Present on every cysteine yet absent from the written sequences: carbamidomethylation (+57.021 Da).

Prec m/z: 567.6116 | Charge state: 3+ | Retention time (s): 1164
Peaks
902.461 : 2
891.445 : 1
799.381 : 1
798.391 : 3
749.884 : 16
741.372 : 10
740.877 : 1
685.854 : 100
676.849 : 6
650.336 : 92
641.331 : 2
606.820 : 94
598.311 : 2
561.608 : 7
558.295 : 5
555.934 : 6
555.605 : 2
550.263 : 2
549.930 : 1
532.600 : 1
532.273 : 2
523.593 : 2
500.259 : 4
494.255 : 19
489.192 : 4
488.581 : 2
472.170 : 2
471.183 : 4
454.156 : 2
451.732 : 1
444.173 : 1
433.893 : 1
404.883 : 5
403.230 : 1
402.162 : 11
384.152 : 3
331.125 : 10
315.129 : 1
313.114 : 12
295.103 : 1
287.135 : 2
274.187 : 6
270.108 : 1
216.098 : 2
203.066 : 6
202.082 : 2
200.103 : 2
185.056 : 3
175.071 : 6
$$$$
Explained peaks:
mz,ion
274.187,y2 +VR
403.230,y3 +E
532.273,y4 +E
902.461,y8
451.732,y8²⁺
558.295,y10²⁺ +GR
606.820,y11²⁺ +P
650.336,y12²⁺ +S
685.854,y13²⁺ +A
749.884,y14²⁺ +Q
500.259,y14³⁺
203.066,b2 +DS
331.125,b3 +Q
402.162,b4 +A
489.192,b5 +S
598.311,y11-NH3²⁺
641.331,y12-H2O²⁺
676.849,y13-H2O²⁺
740.877,y14-H2O²⁺
741.372,y14-NH3²⁺
185.056,b2-H2O
313.114,b3-H2O
384.152,b4-H2O
471.183,b5-H2O
472.170,b5-NH3
175.071,a2
561.608,parent-H2O³⁺
200.103,int QA
216.098,int SQ
287.135,int SQA
Peptide call: DSQASPGRPSSVEEVR (confidence 0.99)
Modifications: none
Elemental formula: C68H113N23O28
Monoisotopic mass: 1699.8125 Da
Matched intensity: 88%
Cleavages seen: 9 of 15
Stretches of unproven order: D1-S2, G7-R8, P9-V12, V15-R16

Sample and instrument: Experimental condition: run type: standard. Tandem mass spectra were obtained by HCD. Source: synthetic peptides.